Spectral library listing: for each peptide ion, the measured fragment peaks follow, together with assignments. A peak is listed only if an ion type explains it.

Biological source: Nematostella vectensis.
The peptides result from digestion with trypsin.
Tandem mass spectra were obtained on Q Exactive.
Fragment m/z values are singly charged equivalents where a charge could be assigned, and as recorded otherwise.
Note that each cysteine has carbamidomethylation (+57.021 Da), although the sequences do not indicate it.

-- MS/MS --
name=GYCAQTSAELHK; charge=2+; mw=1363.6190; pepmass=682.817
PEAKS
peak(110.071, 31.76) (immonium H)
peak(129.102, 35.33) (y1-H2O)
peak(130.086, 7.67) (y1-NH3)
peak(133.043, 100.00) (immonium C(cam))
peak(136.075, 14.67) (immonium Y)
peak(147.113, 26.73) (y1)
peak(193.097, 59.47) (a2)
peak(221.092, 13.56) (b2)
peak(266.161, 16.36) (y2-H2O)
peak(284.171, 16.39) (y2)
peak(381.122, 49.41) (b3)
peak(397.253, 7.95) (y3)
peak(572.772, 32.25) (y10++)
peak(785.410, 46.66) (y7)
peak(895.451, 8.88) (y8-H2O)
peak(896.440, 11.98) (y8-NH3)
peak(913.473, 15.33) (y8)
peak(984.506, 42.60) (y9)
peak(1144.547, 10.72) (y10)
How sure: 99%

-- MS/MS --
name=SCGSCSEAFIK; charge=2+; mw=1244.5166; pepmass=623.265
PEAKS
peak(86.097, 18.92) (immonium L/I)
peak(120.081, 8.21) (immonium F)
peak(129.102, 21.63) (y1-H2O)
peak(130.086, 16.56) (y1-NH3)
peak(133.043, 9.68) (immonium C(cam))
peak(147.113, 32.94) (y1)
peak(218.059, 4.88) (internal CG)
peak(220.075, 25.13) (a2)
peak(248.070, 51.63) (b2)
peak(260.198, 14.20) (y2)
peak(287.079, 2.34) (b3-H2O)
peak(305.090, 12.90) (b3)
peak(374.112, 2.69) (b4-H2O)
peak(407.266, 15.71) (y3)
peak(435.187, 2.55) (internal SEAF)
peak(478.303, 13.28) (y4)
peak(694.376, 17.54) (y6)
peak(854.406, 20.54) (y7)
peak(941.438, 22.12) (y8)
peak(998.459, 100.00) (y9)
peak(1140.474, 7.52) (y10-H2O)
peak(1158.492, 17.30) (y10)
How sure: 99%

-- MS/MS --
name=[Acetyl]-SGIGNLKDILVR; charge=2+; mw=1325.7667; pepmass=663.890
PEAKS
peak(102.055, 4.35) (a1)
peak(169.061, 3.25) (b2-H2O)
peak(175.119, 13.88) (y1)
peak(272.161, 11.65) (a3)
peak(274.188, 3.30) (y2)
peak(300.155, 9.30) (b3)
peak(357.177, 3.60) (b4)
peak(387.272, 2.92) (y3)
peak(485.807, 2.90) (y8++)
peak(500.356, 6.35) (y4)
peak(584.306, 2.93) (b6)
peak(615.383, 10.05) (y5)
peak(743.478, 13.18) (y6)
peak(827.427, 3.33) (b8)
peak(856.562, 8.36) (y7)
peak(970.604, 4.10) (y8)
peak(1010.601, 8.29) (y9-NH3)
peak(1027.625, 41.60) (y9)
peak(1140.713, 5.48) (y10)
peak(1197.734, 7.22) (y11)
peak(1326.772, 100.00) (precursor)
How sure: 99%